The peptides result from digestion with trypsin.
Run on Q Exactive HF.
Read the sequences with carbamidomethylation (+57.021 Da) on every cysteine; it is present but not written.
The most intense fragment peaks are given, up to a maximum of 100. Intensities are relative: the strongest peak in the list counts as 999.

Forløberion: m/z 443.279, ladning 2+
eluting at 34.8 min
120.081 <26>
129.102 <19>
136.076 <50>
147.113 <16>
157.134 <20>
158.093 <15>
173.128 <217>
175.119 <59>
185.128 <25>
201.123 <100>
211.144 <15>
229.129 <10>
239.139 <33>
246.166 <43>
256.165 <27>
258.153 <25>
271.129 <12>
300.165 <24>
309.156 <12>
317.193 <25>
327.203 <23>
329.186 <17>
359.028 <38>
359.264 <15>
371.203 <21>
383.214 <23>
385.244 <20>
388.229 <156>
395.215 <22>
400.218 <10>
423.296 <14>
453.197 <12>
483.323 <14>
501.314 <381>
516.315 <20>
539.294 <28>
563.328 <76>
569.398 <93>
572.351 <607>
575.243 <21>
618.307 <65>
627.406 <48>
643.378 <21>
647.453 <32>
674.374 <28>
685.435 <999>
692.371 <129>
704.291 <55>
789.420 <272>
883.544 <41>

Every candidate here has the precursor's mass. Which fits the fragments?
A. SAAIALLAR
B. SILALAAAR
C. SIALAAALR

Choice B, SILALAAAR.

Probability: 0.99
Matched peaks: y7 (685.435); y6 (572.351); y5 (501.314); a2 (173.128); y4 (388.229); b2 (201.123); y1 (175.119); int. ALA (256.165); int. LA (185.128); y3 (317.193); y3-NH3 (300.165); int. ALAA (327.203); y4-NH3 (371.203); int. LA-CO (157.134); b4 (385.244); y1-NH3 (158.093); y2-NH3 (229.129)